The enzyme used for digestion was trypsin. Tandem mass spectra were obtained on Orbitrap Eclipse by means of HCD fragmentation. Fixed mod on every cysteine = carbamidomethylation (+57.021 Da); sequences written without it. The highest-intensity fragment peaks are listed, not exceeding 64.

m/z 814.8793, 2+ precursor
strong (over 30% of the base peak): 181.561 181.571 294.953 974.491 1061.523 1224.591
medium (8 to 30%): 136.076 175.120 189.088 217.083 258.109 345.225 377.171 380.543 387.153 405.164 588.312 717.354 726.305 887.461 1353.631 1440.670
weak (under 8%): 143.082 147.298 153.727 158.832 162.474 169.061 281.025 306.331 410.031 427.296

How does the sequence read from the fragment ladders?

A neutral mass of 1627.744 Da follows from the precursor at m/z 814.8793 with charge 2+.

y ladder, read from the C-terminal end, beginning with water plus a proton (19.018):
y1 175.120: +156.102 = R
y(n) 345.225: +170.105 = maybe A + V, or G + L/I; order not shown
y(n) 588.312: +243.087 = maybe D + Q, or E + N, or G + W; order not shown
y(n) 717.354: +129.042 = E
y(n) 887.461: +170.107 = maybe A + V, or G + L/I; order not shown
y(n) 974.491: +87.030 = S
y(n) 1061.523: +87.032 = S
y(n) 1224.591: +163.068 = Y
y(n) 1353.631: +129.040 = E
y(n) 1440.670: +87.039 = S
Difference between MH+ and the last y ion: 188.08 = maybe G + M, or S + T; order not shown

Starting from a proton (1.007), the b series reads from the N-terminus:
b2 189.088: +188.081 = maybe G + M, or S + T; order not shown
b4 405.164: +216.076 = maybe D + T, or E + S; order not shown

Together the steps give (188.081 Da)SEYSS(170.107 Da)E(243.087 Da)(170.105 Da)R, with each open stretch written as its mass.

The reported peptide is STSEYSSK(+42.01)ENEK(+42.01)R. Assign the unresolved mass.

188.081: ST, 188.080 by calculation
170.107: K(+42.01), 170.106 by calculation
243.087: NE, 243.086 by calculation
170.105: K(+42.01), 170.106 by calculation
The whole peptide comes to 1627.733 Da, against 1627.744 measured.

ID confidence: strong
Peak labels: 136.076 -> imm Y | 175.120 -> y1 | 189.088 -> b2 | 217.083 -> int SE | 258.109 -> b3-H2O | 345.225 -> y2 | 387.153 -> b4-H2O | 405.164 -> b4 | 588.312 -> y4 | 717.354 -> y5 | 887.461 -> y6 | 974.491 -> y7 | 1061.523 -> y8 | 1224.591 -> y9 | 1353.631 -> y10 | 1440.670 -> y11